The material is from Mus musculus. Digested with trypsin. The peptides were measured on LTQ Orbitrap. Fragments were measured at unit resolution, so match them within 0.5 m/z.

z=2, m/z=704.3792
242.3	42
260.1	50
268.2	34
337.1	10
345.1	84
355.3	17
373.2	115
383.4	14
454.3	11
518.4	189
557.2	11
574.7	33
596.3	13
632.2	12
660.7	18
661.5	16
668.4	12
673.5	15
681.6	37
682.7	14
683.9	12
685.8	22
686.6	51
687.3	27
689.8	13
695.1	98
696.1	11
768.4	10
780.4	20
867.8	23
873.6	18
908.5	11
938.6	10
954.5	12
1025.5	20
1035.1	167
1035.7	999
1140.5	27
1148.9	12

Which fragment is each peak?
242.3	b(3)-H2O
260.1	b(3)
268.2	y(2)
345.1	a(4)
373.2	b(4)
518.4	y(10)²⁺
574.7	y(11)²⁺
681.6	y(6)
682.7	y(6) 13C
695.1	precursor-H2O²⁺
1025.5	b(11)
1035.7	y(10)
1140.5	b(12)

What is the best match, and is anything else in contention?
TSAIPASVNLADSR[+6.0201] (confidence 99%)

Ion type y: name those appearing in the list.
y2, y6, y10 and y11.

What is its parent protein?
Serine/arginine repetitive matrix protein 2 (Srrm2, Q8BTI8), residues 2199 to 2212.